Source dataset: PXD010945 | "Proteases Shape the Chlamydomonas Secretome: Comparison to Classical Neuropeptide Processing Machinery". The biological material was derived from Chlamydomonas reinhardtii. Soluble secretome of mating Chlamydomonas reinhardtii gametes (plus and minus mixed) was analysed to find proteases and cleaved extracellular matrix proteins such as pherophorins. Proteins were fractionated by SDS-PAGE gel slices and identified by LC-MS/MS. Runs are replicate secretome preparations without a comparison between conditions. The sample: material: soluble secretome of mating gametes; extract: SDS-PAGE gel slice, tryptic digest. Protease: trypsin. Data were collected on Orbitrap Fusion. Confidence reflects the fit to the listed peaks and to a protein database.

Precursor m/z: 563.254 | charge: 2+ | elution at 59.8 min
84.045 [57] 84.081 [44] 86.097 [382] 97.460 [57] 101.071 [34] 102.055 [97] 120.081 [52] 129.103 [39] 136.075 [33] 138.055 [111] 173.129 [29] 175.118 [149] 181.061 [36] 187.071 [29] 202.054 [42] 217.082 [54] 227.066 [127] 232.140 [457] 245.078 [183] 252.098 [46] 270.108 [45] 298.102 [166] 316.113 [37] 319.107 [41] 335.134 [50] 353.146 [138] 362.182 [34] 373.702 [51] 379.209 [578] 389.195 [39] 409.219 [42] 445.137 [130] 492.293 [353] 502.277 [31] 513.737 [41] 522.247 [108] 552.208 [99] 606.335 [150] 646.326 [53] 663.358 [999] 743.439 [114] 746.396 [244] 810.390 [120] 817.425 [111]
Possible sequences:
1. EDAM[+15.9949]GNIFGR (prob. 99%)
Chemical formula: C46H72N14O17S | Calculated mass: 1124.4921 Da | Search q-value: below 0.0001 | Protein: N-carbamyl-L-amino acid amidohydrolase (CHLRE_06g276700v5, A0A2K3DNP5) | Position in protein: 64-73 | Species: Chlamydomonas reinhardtii | Neutral mass: 1124.493 Da | Residues the ladder does not order: E1-D2
Ion assignments: 663.358 = y6; 379.209 = y3; 232.140 = y2; 86.097 = imm. L/I; 492.293 = y4; 746.396 = y7-CH4SO; 245.078 = b2; 298.102 = b3-H2O; 606.335 = y5; 175.118 = y1; 445.137 = b4-H2O; 227.066 = b2-H2O; 810.390 = y7; 817.425 = y8-CH4SO; 102.055 = a1; 84.045 = imm. E-H2O; 217.082 = a2; 646.326 = y6-NH3; 120.081 = imm. F; 319.107 = internal M[+15.9949]GN; 316.113 = b3; 362.182 = y3-NH3; 187.071 = internal DA